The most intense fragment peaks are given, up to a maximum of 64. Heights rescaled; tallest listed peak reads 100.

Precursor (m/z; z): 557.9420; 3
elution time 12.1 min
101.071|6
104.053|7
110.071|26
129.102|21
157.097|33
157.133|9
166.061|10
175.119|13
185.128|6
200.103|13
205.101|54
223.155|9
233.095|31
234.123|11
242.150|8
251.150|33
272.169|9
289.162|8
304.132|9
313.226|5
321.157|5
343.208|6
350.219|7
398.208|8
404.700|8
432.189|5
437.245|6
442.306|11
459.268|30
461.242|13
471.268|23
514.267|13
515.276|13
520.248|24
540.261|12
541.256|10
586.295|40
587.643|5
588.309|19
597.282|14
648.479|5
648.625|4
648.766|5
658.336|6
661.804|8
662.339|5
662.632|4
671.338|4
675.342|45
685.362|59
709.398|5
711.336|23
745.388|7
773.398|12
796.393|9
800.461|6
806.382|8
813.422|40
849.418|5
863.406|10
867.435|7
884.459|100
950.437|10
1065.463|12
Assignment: LHVEKDSGMSEGINR (high, 99%)
Modified residues: none
Formula: C68H114N22O25S
Monoisotopic mass: 1670.8046 Da
Precursor error: -0.3 ppm
Bond coverage: 13 of 14
Observed mass: 1670.804 Da
Order not shown by the fragments: G12-I13
Annotation: 104.053 -> imm. M, 110.071 -> imm. H, 175.119 -> y1, 223.155 -> a2, 251.150 -> b2, 289.162 -> y2, 350.219 -> b3, 459.268 -> y4, 520.248 -> y14(3+), 588.309 -> y5, 597.282 -> y11(2+), 661.804 -> y12(2+), 675.342 -> y6, 711.336 -> y13(2+), 806.382 -> y7, 849.418 -> b8-NH3, 863.406 -> y8, 950.437 -> y9, 1065.463 -> y10
Probably mixed in: TMAQVDQAPR (2+, m/z 558.78): 233.095 -> b2, 272.169 -> y2, 304.132 -> b3, 343.208 -> y3, 432.189 -> b4, 471.268 -> y4, 586.295 -> y5, 685.362 -> y6, 813.422 -> y7, 884.459 -> y8

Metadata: Species: Akkermansia muciniphila ATCC BAA-835. Recorded for this sample: strain: MucT (ATCC BAA-835); material: cells; medium: basal medium; treatment: vehicle control; time: 12 h. Cleaved with trypsin. Fragmentation: HCD; instrument: Orbitrap Exploris 480.